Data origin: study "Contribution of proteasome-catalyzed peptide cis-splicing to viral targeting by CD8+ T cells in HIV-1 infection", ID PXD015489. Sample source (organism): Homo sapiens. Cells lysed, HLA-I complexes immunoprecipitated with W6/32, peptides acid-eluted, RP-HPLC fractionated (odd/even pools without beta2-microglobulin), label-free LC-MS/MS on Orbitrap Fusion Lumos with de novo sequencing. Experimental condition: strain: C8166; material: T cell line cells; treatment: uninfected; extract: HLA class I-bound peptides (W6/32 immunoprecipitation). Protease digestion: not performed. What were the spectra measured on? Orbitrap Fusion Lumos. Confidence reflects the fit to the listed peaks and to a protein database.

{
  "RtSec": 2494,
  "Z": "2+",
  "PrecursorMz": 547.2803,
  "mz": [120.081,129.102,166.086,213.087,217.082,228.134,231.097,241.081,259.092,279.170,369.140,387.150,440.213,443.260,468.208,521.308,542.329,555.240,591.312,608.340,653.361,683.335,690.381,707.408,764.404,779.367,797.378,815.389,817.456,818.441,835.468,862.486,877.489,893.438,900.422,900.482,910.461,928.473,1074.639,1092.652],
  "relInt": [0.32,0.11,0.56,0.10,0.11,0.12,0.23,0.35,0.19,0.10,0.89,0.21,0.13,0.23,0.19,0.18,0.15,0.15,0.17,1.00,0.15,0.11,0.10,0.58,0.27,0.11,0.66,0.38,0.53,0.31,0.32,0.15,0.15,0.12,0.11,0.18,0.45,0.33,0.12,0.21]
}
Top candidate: EEQVSKNLF
Reliability: 99%
Monoisotopic mass: 1092.5451 Da; Protein match: F-BAR domain only protein 1 (FCHO1, O14526); Neutral mass: 1092.546 Da; Order taken from the database: K6-N7
Matched peaks:
- immonium F, 120.08
- y1, 166.09
- int. QV, 228.13
- a2, 231.10
- b2-H2O, 241.08
- b2, 259.09
- y2, 279.17
- b3-H2O, 369.14
- b3, 387.15
- int. QVSK, 443.26
- b4-H2O, 468.21
- y4, 521.31
- b5-H2O, 555.24
- y5-NH3, 591.31
- y5, 608.34
- b6-H2O, 683.34
- y6-NH3, 690.38
- y6, 707.41
- b7-H2O, 797.38
- b7, 815.39
- y7-H2O, 817.46
- y7-NH3, 818.44
- y7, 835.47
- a8, 900.48
- b8-H2O, 910.46
- b8, 928.47